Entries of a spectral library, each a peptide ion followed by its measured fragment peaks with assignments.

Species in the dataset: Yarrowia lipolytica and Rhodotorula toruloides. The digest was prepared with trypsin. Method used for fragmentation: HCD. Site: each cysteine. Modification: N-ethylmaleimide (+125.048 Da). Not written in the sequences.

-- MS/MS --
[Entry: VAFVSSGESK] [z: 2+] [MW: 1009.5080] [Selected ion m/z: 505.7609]
110.070 [40]
120.080 [369] "Imm-F"
129.101 [60] "y1-H2O"
130.086 [18] "y1-NH3"
136.075 [25]
143.117 [376] "a2"
147.112 [49] "y1"
156.076 [14]
157.133 [53]
171.112 [362] "b2"
175.119 [20]
178.321 [35]
185.127 [14]
185.164 [80]
191.117 [44] "internal AF-CO"
201.123 [27]
213.159 [23]
216.132 [12] "y2-H2O"
218.148 [43]
219.111 [29] "internal AF"
219.148 [272] "internal FV-CO"
234.144 [126] "y2"
247.144 [101] "internal FV"
253.129 [16]
273.159 [95]
288.117 [27]
318.180 [263] "b3"
334.178 [15] "internal FVS"
359.153 [18]
389.254 [61] "a4"
404.166 [37]
411.702 [43] "y8-H2O++"
417.248 [27] "b4"
420.209 [64] "y4"
420.708 [74] "y8++"
426.211 [15]
427.770 [59]
444.282 [53]
448.727 [16]
476.283 [18]
487.244 [27]
496.743 [17]
572.309 [24]
576.260 [32] "y6-H2O"
584.780 [21]
585.290 [20]
594.273 [981] "y6"
595.231 [18]
607.290 [21]
620.351 [16]
633.327 [20]
651.339 [87]
671.245 [18]
675.333 [18] "y7-H2O"
693.341 [539] "y7"
697.291 [26]
708.378 [20]
760.338 [19]
808.308 [18]
815.429 [21]
822.399 [28] "y8-H2O"
840.409 [1000] "y8"
858.388 [16]
911.447 [366] "y9"
Certainty: almost certain, 99%

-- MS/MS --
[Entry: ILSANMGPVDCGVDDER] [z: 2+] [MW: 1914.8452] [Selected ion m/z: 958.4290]
133.068 [27]
142.944 [40]
175.117 [43] "y1"
178.312 [129]
196.855 [29]
199.180 [136] "a2"
227.174 [51] "b2"
234.850 [35]
240.542 [34]
273.119 [60] "internal SAN"
296.194 [39] "b3-H2O"
304.160 [190] "y2"
314.206 [65] "b3"
386.203 [40] "internal LSAN"
407.838 [40]
408.198 [47]
419.189 [65] "y3"
454.265 [48]
482.263 [116] "b5-NH3"
517.248 [55]
534.216 [78] "y4"
557.224 [44]
615.254 [79] "y10++"
630.331 [75] "b6"
643.771 [53] "y11++"
709.287 [61] "y12++"
823.920 [49]
824.425 [131]
871.952 [61]
872.454 [142]
872.957 [743]
918.364 [165] "y7"
940.467 [53]
949.431 [63] "precursor-H2O++"
949.919 [80] "precursor-NH3++"
1033.388 [213] "y8"
1229.506 [512] "y10"
1286.527 [1000] "y11"
1336.712 [50]
1337.721 [79]
1338.744 [54]
1417.568 [229] "y12"
1460.842 [39]
1531.610 [143] "y13"
1550.802 [45]
1602.605 [56]
1689.681 [119] "y15"
Certainty: almost certain, 99%